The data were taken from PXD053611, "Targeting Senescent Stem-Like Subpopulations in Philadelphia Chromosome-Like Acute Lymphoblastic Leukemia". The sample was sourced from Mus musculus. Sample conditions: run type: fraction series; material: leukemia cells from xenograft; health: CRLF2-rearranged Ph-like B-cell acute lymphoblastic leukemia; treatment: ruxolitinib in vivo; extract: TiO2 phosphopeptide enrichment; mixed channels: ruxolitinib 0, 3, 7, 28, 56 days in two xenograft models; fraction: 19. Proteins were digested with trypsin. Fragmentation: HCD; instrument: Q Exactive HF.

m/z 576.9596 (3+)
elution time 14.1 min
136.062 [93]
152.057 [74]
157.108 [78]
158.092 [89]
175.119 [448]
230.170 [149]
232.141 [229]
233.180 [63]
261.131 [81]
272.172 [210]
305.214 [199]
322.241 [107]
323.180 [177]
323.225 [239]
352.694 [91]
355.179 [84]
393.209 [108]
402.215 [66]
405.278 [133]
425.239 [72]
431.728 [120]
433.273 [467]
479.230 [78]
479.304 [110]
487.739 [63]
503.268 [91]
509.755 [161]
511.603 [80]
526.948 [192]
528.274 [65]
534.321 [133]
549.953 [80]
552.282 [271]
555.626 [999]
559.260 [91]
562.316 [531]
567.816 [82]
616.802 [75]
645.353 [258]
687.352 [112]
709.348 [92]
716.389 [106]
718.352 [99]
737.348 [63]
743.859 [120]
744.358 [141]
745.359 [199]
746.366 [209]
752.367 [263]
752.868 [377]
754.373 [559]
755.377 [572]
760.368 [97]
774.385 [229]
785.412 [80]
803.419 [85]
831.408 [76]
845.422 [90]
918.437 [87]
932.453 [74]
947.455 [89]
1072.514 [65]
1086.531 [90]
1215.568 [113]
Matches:
1. (tmtpro)-QEM(ox)ASASSSQR(me)GR 0.85
PTMs: a TMTpro tag on the N-terminus, oxidation on M3 and methylation on R11 | Formula: C61[13C]7H118N22[15N]2O26S | Calculated mass: 1727.8545 Da | Precursor mass error: +1.4 ppm | Cleavages seen: 7 of 12 | From protein: Heterogeneous nuclear ribonucleoprotein A1 (Hnrnpa1, P49312) | Position in protein: 184-196 | Observed mass: 1727.857 Da | Order not shown by the fragments: A4-S5, A6-S7, S8-R11
Labelled peaks:
| m/z | ion |
|---|---|
| 175.119 | y1 |
| 232.141 | y2 |
| 352.694 | y6^2 |
| 431.728 | y8^2 |
| 433.273 | b1 |
| 562.316 | b2 |
| 709.348 | b3 |
| 157.108 | y1-18 |
| 158.092 | y1-17 |
| 687.352 | y6-17 |
| 774.385 | y7-17 |
| 845.422 | y8-17 |
| 932.453 | y9-17 |
| 645.353 | b3-64 |
| 716.389 | b4-64 |
| 803.419 | b5-64 |
| 405.278 | a1 |
| 534.321 | a2 |
| 555.626 | precursor-64^3 |
| 305.214 | whole tag |